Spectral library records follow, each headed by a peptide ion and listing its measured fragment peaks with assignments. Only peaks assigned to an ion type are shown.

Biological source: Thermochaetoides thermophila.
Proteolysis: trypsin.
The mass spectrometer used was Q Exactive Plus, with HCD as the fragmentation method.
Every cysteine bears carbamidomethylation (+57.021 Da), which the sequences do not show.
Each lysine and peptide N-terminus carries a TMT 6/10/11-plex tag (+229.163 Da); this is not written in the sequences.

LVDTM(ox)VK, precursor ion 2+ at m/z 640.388
{230.17, 10} "intact tag"
{315.26, 3} "a1"
{343.25, 5} "b1"
{376.27, 5} "y1"
{414.33, 4} "a2"
{442.32, 3} "b2"
{475.34, 1} "y2"
{557.35, 10} "b3"
{608.39, 100} "precursor-CH4SO^2"
{631.38, 3} "precursor-H2O^2"
{658.39, 2} "b4"
{659.43, 6} "y4-CH4SO"
{723.43, 3} "y4"
{741.43, 1} "b5-CH4SO"
{774.45, 4} "y5-CH4SO"
{838.45, 2} "y5"
{840.50, 1} "b6-CH4SO"
{873.52, 4} "y6-CH4SO"
{937.52, 2} "y6"
Assignment confidence: high, 99%

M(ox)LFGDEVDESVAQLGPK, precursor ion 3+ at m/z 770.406
{102.05, 5} "immonium E"
{120.08, 21} "immonium F"
{200.10, 8} "int(AQ)"
{215.10, 4} "int(VD)"
{230.17, 34} "intact tag"
{245.08, 11} "int(DE)"
{344.14, 4} "int(DEV)"
{376.27, 32} "y1"
{473.33, 58} "y2"
{490.29, 8} "b2"
{530.35, 100} "y3"
{628.34, 5} "y10-NH3^2"
{637.36, 11} "b3"
{643.43, 34} "y4"
{694.38, 6} "b4"
{745.41, 5} "b5-CH4SO"
{754.47, 8} "y5-NH3"
{809.41, 18} "b5"
{842.53, 19} "y6"
{874.45, 5} "b6-CH4SO"
{938.45, 53} "b6"
{973.52, 7} "b7-CH4SO"
{1037.51, 44} "b7"
{1088.54, 7} "b8-CH4SO"
{1152.54, 17} "b8"
{1281.58, 6} "b9"
{1304.61, 4} "b10-CH4SO"
{1350.61, 21} "b10-H2O"
{1368.61, 8} "b10"
Assignment confidence: high, 99%

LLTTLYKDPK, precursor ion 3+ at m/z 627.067
{136.08, 3} "immonium Y"
{230.17, 33} "intact tag"
{315.26, 7} "a1"
{343.25, 16} "b1"
{376.27, 11} "y1"
{456.34, 9} "b2"
{473.33, 100} "y2"
{554.84, 5} "y5^2"
{557.39, 5} "b3"
{588.36, 5} "y3"
{611.38, 2} "y6^2"
{621.06, 5} "precursor-H2O^3"
{636.35, 3} "int(YKD)"
{640.43, 2} "b4-H2O"
{646.42, 6} "b7^2"
{658.43, 6} "b4"
{661.91, 4} "y7^2"
{703.94, 83} "b8^2"
{712.43, 10} "y8^2"
{768.97, 14} "y9^2"
{771.52, 6} "b5"
{934.58, 3} "b6"
{1108.67, 2} "y5"
Assignment confidence: high, 99%

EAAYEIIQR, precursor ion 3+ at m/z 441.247
{102.05, 9} "immonium E"
{136.08, 62} "immonium Y"
{158.09, 2} "y1-NH3"
{175.12, 20} "y1"
{199.18, 4} "int(II-CO)"
{208.63, 2} "y3^2"
{215.14, 3} "int(EI-CO)"
{225.12, 1} "int(EI-H2O)"
{227.17, 2} "int(II)"
{230.17, 7} "intact tag"
{242.15, 4} "int(IQ)"
{243.13, 1} "int(EI)"
{265.12, 2} "int(YE-CO)"
{285.17, 1} "y2-H2O"
{286.15, 14} "y2-NH3"
{293.11, 4} "int(YE)"
{303.18, 23} "y2"
{331.22, 3} "a1"
{359.21, 14} "b1"
{399.23, 4} "y3-NH3"
{402.25, 7} "a2"
{416.26, 53} "y3"
{430.25, 43} "b2"
{473.29, 15} "a3"
{501.29, 100} "b3"
{512.32, 2} "y4-NH3"
{529.34, 48} "y4"
{636.35, 11} "a4"
{640.38, 13} "y5-H2O"
{658.39, 26} "y5"
{664.35, 40} "b4"
{765.40, 7} "a5"
{793.39, 34} "b5"
{821.45, 4} "y6"
{906.48, 2} "b6"
Assignment confidence: high, 99%

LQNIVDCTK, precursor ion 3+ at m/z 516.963
{230.17, 100} "intact tag"
{343.25, 13} "b1"
{376.27, 66} "y1"
{459.31, 8} "y2-H2O"
{471.31, 20} "b2"
{477.32, 20} "y2"
{585.35, 69} "b3"
{637.35, 16} "y3"
{670.45, 8} "a4"
{698.44, 30} "b4"
{752.38, 43} "y4"
{851.45, 8} "y5"
Assignment confidence: high, 99%